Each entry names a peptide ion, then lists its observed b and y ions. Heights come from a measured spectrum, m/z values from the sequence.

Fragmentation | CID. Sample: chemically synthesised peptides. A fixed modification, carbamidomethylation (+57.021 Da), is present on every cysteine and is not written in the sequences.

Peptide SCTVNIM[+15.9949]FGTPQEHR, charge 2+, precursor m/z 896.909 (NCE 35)
312.178:92 <y2>
349.118:23 <b3>
441.220:79 <y3>
448.186:6 <b4>
486.238:2 <y8++>
559.756:56 <y9++>
562.229:43 <b5>
569.279:23 <y4>
616.298:15 <y10++>
666.332:999 <y5>
673.320:91 <y11++>
675.313:161 <b6>
722.854:76 <y12++>
767.379:249 <y6>
773.378:89 <y13++>
822.348:107 <b7>
824.401:453 <y7>
853.393:150 <y14++>
969.417:49 <b8>
971.469:364 <y8>
1026.438:29 <b9>
1118.505:504 <y9>
1127.486:167 <b10>
1231.589:97 <y10>
1345.632:252 <y11>
1352.597:23 <b12>
1444.700:16 <y12>
1481.640:29 <b13>
1545.748:22 <y13>
1618.699:55 <b14>

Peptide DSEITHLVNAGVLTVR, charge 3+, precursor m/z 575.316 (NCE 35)
175.119:25 <y1>
203.066:8 <b2>
244.663:14 <y4++>
274.187:81 <y2>
294.197:35 <y5++>
332.109:22 <b3>
342.153:61 <b6++>
358.227:54 <y7++>
375.235:418 <y3>
398.695:20 <b7++>
415.248:127 <y8++>
445.193:36 <b4>
448.230:158 <b8++>
464.782:22 <y9++>
488.319:999 <y4>
505.251:164 <b9++>
521.324:28 <y10++>
540.770:538 <b10++>
546.241:47 <b5>
569.280:41 <b11++>
587.388:184 <y5>
589.854:22 <y11++>
618.815:990 <b12++>
640.378:105 <y12++>
644.409:454 <y6>
675.357:480 <b13++>
683.299:23 <b6>
696.920:117 <y13++>
715.446:117 <y7>
725.880:137 <b14++>
761.441:157 <y14++>
775.415:28 <b15++>
796.384:91 <b7>
829.489:238 <y8>
895.452:160 <b8>
928.557:4 <y9>
1009.495:31 <b9>
1080.532:17 <b10>
1137.553:86 <b11>
1236.622:21 <b12>
1349.706:1 <b13>

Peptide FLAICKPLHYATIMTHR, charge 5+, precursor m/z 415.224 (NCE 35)
138.413:3 <y3+++>
156.593:17 <y2++>
175.119:166 <y1>
182.094:1 <y4+++>
207.116:62 <y3++>
253.471:13 <y6+++>
261.160:498 <b2>
272.637:107 <y4++>
277.150:7 <y7+++>
312.178:172 <y2>
329.179:45 <y5++>
332.197:227 <b3>
360.872:136 <b9+++>
367.207:60 <b6++>
377.191:40 <y9+++>
379.703:119 <y6++>
415.221:10 <y7++>
415.227:10 <b10+++>
438.906:48 <b11+++>
445.281:55 <b4>
447.236:271 <y11+++>
472.588:62 <b12+++>
489.934:131 <y12+++>
496.753:328 <y8++>
510.283:137 <b13+++>
540.805:147 <b9++>
543.278:999 <y13+++>
544.266:494 <y4>
565.282:74 <y9++>
580.973:437 <y14+++>
587.646:9 <b15+++>
604.652:145 <y15+++>
621.824:29 <y10++>
622.336:29 <b10++>
642.346:4 <y16+++>
657.350:48 <y5>
670.351:100 <y11++>
708.379:192 <b12++>
733.407:9 <b6>
734.398:17 <y12++>
758.398:41 <y6>
764.921:67 <b13++>
814.413:6 <y13++>
829.435:19 <y7>
830.441:11 <b14++>
830.459:11 <b7>
870.955:2 <y14++>
906.474:2 <y15++>
943.543:3 <b8>
992.498:6 <y8>

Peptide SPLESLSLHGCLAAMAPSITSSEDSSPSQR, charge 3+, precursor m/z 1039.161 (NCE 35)
298.176:16 <b3>
303.178:5 <y2>
390.210:15 <y3>
427.219:47 <b4>
453.202:9 <y8++>
487.262:531 <y4>
511.269:29 <b10++>
514.251:37 <b5>
574.294:146 <y5>
590.757:13 <y11++>
591.285:41 <b11++>
627.335:35 <b6>
647.299:19 <y12++>
647.827:81 <b12++>
661.326:175 <y6>
683.345:28 <b13++>
690.815:30 <y13++>
714.367:30 <b7>
718.864:351 <b14++>
739.342:747 <y14++>
774.860:386 <y15++>
776.353:507 <y7>
784.384:378 <b15++>
819.903:725 <b16++>
827.451:36 <b8>
840.381:99 <y16++>
868.429:79 <b17++>
875.899:146 <y17++>
905.396:207 <y8>
911.945:143 <b18++>
964.510:106 <b9>
968.487:304 <b19++>
992.428:269 <y9>
1019.011:348 <b20++>
1021.531:380 <b10>
1062.527:58 <b21++>
1076.486:27 <y21++>
1079.460:374 <y10>
1106.043:154 <b22++>
1180.508:495 <y11>
1181.562:402 <b11>
1201.557:40 <y23++>
1228.078:94 <b24++>
1245.073:53 <y24++>
1293.592:62 <y12>
1294.646:72 <b12>
1301.615:75 <y25++>
1345.131:6 <y26++>
1363.636:25 <b27++>
1365.683:139 <b13>
1380.624:88 <y13>
1407.152:43 <b28++>
1409.653:5 <y27++>
1436.720:182 <b14>
1477.677:999 <y14>
1548.714:132 <y15>
1567.761:169 <b15>
1638.798:349 <b16>
1679.754:24 <y16>
1735.851:12 <b17>
1750.791:12 <y17>
1821.828:7 <y18>
1935.967:6 <b19>

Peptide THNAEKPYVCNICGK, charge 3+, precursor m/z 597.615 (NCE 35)
177.082:1 <b3++>
204.134:11 <y2>
239.114:143 <b2>
239.128:143 <y4++>
277.122:1 <b5++>
341.169:1 <b6++>
353.157:25 <b3>
364.165:21 <y3>
376.165:5 <y6++>
389.696:4 <b7++>
424.194:16 <b4>
425.699:11 <y7++>
471.227:17 <b8++>
477.249:10 <y4>
507.231:5 <y8++>
520.762:22 <b9++>
553.237:38 <b5>
555.757:60 <y9++>
600.777:1 <b10++>
619.805:46 <y10++>
657.798:11 <b11++>
681.331:22 <b6>
684.326:40 <y11++>
714.340:14 <b12++>
719.844:175 <y12++>
751.323:74 <y6>
776.866:999 <y13++>
794.356:7 <b13++>
822.867:9 <b14++>
845.395:5 <y14++>
850.391:40 <y7>
941.448:3 <b8>
1013.454:13 <y8>
1040.516:4 <b9>
1110.507:100 <y9>
1200.547:1 <b10>
1238.602:4 <y10>
1314.590:1 <b11>
1367.645:1 <y11>
1427.674:1 <b12>

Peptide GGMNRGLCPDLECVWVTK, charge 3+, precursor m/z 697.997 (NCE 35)
246.091:6 <b3>
248.160:48 <y2>
287.132:2 <b6++>
343.674:35 <b7++>
347.229:91 <y3>
360.134:7 <b4>
396.707:18 <y6++>
423.689:161 <b8++>
461.229:12 <y7++>
472.215:24 <b9++>
516.235:49 <b5>
517.771:40 <y8++>
529.729:97 <b10++>
533.308:224 <y4>
573.256:38 <b6>
575.284:18 <y9++>
586.271:344 <b11++>
623.810:999 <y10++>
632.377:114 <y5>
650.792:326 <b12++>
686.340:403 <b7>
703.826:8 <y11++>
730.808:81 <b13++>
760.368:18 <y12++>
780.342:247 <b14++>
788.879:22 <y13++>
792.407:291 <y6>
846.371:422 <b8>
866.929:48 <y14++>
873.381:247 <b15++>
921.450:302 <y7>
922.916:274 <b16++>
923.951:295 <y15++>
943.424:12 <b9>
973.440:156 <b17++>
1017.982:8 <y17++>
1034.534:90 <y8>
1058.451:29 <b10>
1149.561:39 <y9>
1171.535:27 <b11>
1246.614:280 <y10>
1300.577:14 <b12>
1406.644:3 <y11>
1732.851:1 <y14>
1745.756:1 <b15>

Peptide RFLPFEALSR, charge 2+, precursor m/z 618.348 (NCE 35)
175.119:33 <y1>
262.151:27 <y2>
288.161:12 <y5++>
304.177:46 <b2>
331.195:4 <b5++>
375.235:37 <y3>
395.716:46 <b6++>
410.222:32 <y7++>
417.261:243 <b3>
431.235:45 <b7++>
446.272:925 <y4>
466.764:35 <y8++>
487.777:67 <b8++>
514.314:15 <b4>
540.298:14 <y9++>
575.315:48 <y5>
661.382:90 <b5>
722.383:47 <y6>
790.425:999 <b6>
819.436:640 <y7>
861.462:468 <b7>
932.520:331 <y8>
974.546:421 <b8>
1061.578:325 <b9>
1079.588:632 <y9>